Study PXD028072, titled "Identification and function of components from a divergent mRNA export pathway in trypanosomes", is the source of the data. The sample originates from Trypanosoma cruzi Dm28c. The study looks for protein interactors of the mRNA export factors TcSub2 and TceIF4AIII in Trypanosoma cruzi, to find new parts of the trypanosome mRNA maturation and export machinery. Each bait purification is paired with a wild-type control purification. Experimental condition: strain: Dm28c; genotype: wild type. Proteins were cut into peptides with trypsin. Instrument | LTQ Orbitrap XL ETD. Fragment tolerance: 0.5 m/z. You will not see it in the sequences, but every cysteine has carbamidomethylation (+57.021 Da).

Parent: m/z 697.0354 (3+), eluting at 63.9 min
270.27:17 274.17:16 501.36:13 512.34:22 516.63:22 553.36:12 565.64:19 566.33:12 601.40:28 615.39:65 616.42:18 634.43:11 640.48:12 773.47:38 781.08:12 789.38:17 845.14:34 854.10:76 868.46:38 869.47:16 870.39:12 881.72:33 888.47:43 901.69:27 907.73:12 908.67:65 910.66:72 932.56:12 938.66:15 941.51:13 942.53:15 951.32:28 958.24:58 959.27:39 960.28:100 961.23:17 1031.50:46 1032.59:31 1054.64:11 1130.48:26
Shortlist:
1. AVVLEDGALYVADSANNLVR (99%)
Chemical formula: C91H149N25O31
Precursor error: -0.4 ppm
Explained intensity: 77%
Backbone bonds with an ion: 13 of 19
From protein: Flagellum-adhesion glycoprotein (TCDM_03244, V5BP43)
Position in protein: 131-150
Observed mass: 2088.084 Da
Order not shown by the fragments: A1-V2, D6-L9, S14-A15, N17-L18
Annotated peaks: y18^2 at 960.28 | y16^2 at 854.10 | y17^2 at 910.66 | y5 at 615.39 | b18^2 at 908.67 | b19^2 at 958.24 | b10 at 1031.50 | y8 at 888.47 | b9 at 868.46 | y7 at 773.47 | b10 iso1 at 1032.59 | b12^2 at 601.40 | y17-H2O^2 at 901.69 | b11 at 1130.48 | b5 at 512.34 | b10^2 at 516.63 | b11^2 at 565.64 | y5 iso1 at 616.42 | y15^2 at 789.38 | b3 at 270.27 | y2 at 274.17 | b9 iso1 at 869.47 | y9-NH3 at 942.53 | y4 at 501.36 | y9-H2O at 941.51